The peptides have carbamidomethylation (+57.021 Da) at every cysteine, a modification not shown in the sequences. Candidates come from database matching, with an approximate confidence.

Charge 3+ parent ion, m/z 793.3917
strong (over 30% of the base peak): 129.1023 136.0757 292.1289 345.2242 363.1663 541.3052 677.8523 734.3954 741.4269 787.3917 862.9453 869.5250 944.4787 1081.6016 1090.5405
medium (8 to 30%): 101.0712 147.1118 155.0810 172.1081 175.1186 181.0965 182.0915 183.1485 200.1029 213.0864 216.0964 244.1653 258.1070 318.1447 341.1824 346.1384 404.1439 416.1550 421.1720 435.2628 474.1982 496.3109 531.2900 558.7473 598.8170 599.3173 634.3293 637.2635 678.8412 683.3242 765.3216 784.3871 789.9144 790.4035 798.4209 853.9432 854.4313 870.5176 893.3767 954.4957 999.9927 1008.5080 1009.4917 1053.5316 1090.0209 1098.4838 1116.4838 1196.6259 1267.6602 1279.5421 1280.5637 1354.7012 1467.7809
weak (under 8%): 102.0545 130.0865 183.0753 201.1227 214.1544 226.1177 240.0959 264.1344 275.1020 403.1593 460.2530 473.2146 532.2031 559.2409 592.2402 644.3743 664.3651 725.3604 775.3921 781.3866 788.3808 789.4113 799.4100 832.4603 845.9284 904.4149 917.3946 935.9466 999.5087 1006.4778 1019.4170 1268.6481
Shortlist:
1. QAYQYEQISADPDKPLADGIR [0.99]
Modified residues: none
Monoisotopic mass: 2377.1550 Da
Error: -0.7 ppm
Backbone bonds with an ion: 17 of 20
Measured neutral mass: 2377.153 Da
Explained peaks:
m/z 175.12: y1 +R
m/z 345.22: y3 +GI
m/z 460.25: y4 +D
m/z 531.29: y5 +A
m/z 644.37: y6 +L
m/z 741.43: y7 +P
m/z 869.53: y8 +K
m/z 435.26: y8^2
m/z 1081.60: y10 +PD
m/z 541.31: y10^2
m/z 1196.63: y11 +D
m/z 598.82: y11^2
m/z 1267.66: y12 +A
m/z 634.33: y12^2
m/z 1354.70: y13 +S
m/z 677.85: y13^2
m/z 1467.78: y14 +I
m/z 734.40: y14^2
m/z 798.42: y15^2 +Q
m/z 862.95: y16^2 +E
m/z 944.48: y17^2 +Y
m/z 1008.51: y18^2 +Q
m/z 200.10: b2 +QA
m/z 363.17: b3 +Y
m/z 789.41: y15-H2O^2
m/z 789.91: y15-NH3^2
m/z 853.94: y16-H2O^2
m/z 854.43: y16-NH3^2
m/z 999.51: y18-H2O^2
m/z 999.99: y18-NH3^2
m/z 182.09: b2-H2O
m/z 183.08: b2-NH3
m/z 346.14: b3-NH3
m/z 473.21: b4-H2O
m/z 474.20: b4-NH3
m/z 637.26: b5-NH3
m/z 765.32: b6-H2O
m/z 893.38: b7-H2O
m/z 101.07: a1
m/z 172.11: a2
m/z 787.39: p-H2O^3
m/z 201.12: internal IS
m/z 213.09: internal DP
m/z 240.10: internal EQ-H2O
m/z 258.11: internal EQ
m/z 264.13: internal YQ-CO
m/z 292.13: internal YQ
m/z 341.18: internal PDK
m/z 403.16: internal QYE-H2O
m/z 421.17: internal QYE
m/z 102.05: immonium E
m/z 136.08: immonium Y
m/z 599.32: y11^2 M+1

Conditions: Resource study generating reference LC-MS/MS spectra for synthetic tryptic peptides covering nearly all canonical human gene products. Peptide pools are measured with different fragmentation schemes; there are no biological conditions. Sample conditions: run type: standard. The experiment used HCD for fragmentation. Origin: chemical peptide synthesis.